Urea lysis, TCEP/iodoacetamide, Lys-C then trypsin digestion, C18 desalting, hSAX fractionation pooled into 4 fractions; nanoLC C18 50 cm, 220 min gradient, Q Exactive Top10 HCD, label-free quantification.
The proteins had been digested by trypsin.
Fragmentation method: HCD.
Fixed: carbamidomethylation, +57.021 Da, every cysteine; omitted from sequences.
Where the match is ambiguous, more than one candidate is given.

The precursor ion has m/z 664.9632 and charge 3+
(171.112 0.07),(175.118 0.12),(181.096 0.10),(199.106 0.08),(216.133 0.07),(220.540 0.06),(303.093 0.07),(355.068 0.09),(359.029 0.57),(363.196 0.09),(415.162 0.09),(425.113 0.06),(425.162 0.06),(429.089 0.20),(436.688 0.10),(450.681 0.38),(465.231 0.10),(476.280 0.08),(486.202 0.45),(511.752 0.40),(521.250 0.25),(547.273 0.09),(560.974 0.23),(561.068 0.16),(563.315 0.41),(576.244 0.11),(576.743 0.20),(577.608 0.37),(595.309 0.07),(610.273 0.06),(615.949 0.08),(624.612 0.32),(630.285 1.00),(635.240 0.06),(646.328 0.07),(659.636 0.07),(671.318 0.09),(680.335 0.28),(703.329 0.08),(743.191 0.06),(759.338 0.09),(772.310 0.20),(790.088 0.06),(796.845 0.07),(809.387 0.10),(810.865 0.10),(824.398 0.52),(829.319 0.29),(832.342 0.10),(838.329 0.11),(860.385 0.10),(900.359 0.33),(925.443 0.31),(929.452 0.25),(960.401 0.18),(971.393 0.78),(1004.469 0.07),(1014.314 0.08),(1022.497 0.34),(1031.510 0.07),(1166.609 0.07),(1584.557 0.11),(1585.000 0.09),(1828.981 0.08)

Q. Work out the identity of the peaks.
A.
| m/z | ion |
|---|---|
| 175.118 | y1 +R |
| 363.196 | y3 +ST |
| 476.280 | y4 +L |
| 563.315 | y5 +S |
| 824.398 | y7 +CT |
| 925.443 | y8 +T |
| 1022.497 | y9 +P |
| 511.752 | y9 2+ |
| 547.273 | y10 2+ +A |
| 635.240 | b5 |
| 772.310 | b6 +H |
| 829.319 | b7 +G |
| 415.162 | b7 2+ |
| 900.359 | b8 +A |
| 450.681 | b8 2+ |
| 971.393 | b9 +A |
| 486.202 | b9 2+ |
| 1004.469 | y9-H2O |
| 671.318 | y13-NH3 2+ |
| 576.244 | b11-H2O 2+ |
| 576.743 | b11-NH3 2+ |
| 171.112 | int. PT-CO |
| 181.096 | int. PT-H2O |
| 199.106 | int. PT |

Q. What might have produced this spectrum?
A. [-17.0265]-QEQEHHGAAPTCTSLSTR
Confidence: 99%
Runners-up: nothing close